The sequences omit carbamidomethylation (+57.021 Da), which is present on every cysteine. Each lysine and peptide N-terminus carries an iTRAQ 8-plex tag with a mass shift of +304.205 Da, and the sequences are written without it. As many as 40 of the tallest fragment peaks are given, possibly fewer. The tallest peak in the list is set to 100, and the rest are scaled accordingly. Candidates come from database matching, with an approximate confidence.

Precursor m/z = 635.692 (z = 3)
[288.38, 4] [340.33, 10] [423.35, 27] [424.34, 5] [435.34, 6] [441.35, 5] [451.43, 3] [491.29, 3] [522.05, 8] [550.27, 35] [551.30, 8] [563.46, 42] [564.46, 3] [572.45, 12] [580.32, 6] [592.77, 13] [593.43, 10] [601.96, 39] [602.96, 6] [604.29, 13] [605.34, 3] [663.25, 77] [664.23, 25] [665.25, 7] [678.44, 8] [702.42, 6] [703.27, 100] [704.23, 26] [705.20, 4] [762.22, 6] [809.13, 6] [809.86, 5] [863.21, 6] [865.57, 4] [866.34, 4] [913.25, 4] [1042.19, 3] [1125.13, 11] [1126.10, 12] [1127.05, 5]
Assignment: GELVPLETVLDM(ox)LR (prob. 99%)
Formula: C77[13C]7H145N20[15N]O26S; Monoisotopic mass: 1904.0596 Da; Stretches of unproven order: G1-E2, P5-E7, M12-R14
Marked peaks: 423.35 (y7-H2O^2) | 435.34 (y3) | 491.29 (b2) | 522.05 (b7^2) | 550.27 (y4) | 551.30 (y4+i) | 563.46 (b8-H2O^2) | 572.45 (b8^2) | 592.77 (y10-H2O^2) | 601.96 (y10^2) | 604.29 (b3) | 605.34 (b3+i) | 663.25 (y5) | 664.23 (y5+i) | 678.44 (b10^2) | 703.27 (b4) | 704.23 (b4+i) | 762.22 (y6) | 863.21 (y7)

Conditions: Taxonomy: Rattus rattus. Experimental condition: material: INS-1E insulinoma cells; strain: INS-1E. Proteins were proteolysed with trypsin. Fragment spectra were generated by CID and measured on LTQ Orbitrap Velos. Fragments were measured at unit resolution, so match them within 0.5 m/z.